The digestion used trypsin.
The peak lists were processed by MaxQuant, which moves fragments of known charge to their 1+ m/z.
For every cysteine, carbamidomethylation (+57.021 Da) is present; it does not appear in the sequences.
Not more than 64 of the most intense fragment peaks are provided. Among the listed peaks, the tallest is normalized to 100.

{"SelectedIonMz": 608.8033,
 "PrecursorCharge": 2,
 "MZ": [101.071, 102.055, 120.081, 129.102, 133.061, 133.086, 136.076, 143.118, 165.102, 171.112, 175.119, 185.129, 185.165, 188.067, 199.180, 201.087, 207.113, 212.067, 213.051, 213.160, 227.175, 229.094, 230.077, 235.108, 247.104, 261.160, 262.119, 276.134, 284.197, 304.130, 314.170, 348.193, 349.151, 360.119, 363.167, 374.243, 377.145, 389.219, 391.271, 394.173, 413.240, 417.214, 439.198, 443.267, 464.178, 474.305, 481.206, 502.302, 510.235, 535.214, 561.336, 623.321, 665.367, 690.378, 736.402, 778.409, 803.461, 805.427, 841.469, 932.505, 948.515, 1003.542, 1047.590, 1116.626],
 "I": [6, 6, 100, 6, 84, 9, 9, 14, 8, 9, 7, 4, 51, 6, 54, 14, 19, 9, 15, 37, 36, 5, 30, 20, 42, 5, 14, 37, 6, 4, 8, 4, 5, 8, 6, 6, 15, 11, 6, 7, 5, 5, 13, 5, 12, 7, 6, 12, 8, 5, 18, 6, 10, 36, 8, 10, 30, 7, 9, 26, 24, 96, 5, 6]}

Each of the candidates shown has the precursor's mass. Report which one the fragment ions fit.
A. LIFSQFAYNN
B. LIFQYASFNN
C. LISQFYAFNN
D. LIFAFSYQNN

Candidate B: LIFQYASFNN.

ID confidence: 99%
Identified fragments: 120.081 [Imm-F] | 133.061 [y1] | 199.180 [a2] | 247.104 [y2] | 227.175 [b2] | 230.077 [y2-NH3] | 377.145 [y3-NH3] | 439.198 [int FQY] | 464.178 [y4-NH3] | 502.302 [b4] | 389.219 [int IFQ] | 665.367 [b5] | 136.076 [Imm-Y] | 510.235 [int FQYA] | 736.402 [b6] | 805.427 [b7-H2O] | 394.173 [y3] | 474.305 [a4] | 374.243 [b3] | 101.071 [Imm-Q] | 481.206 [y4] | 363.167 [int QYA] | 229.094 [y2-H2O] | 349.151 [int SFN] | 535.214 [y5-NH3]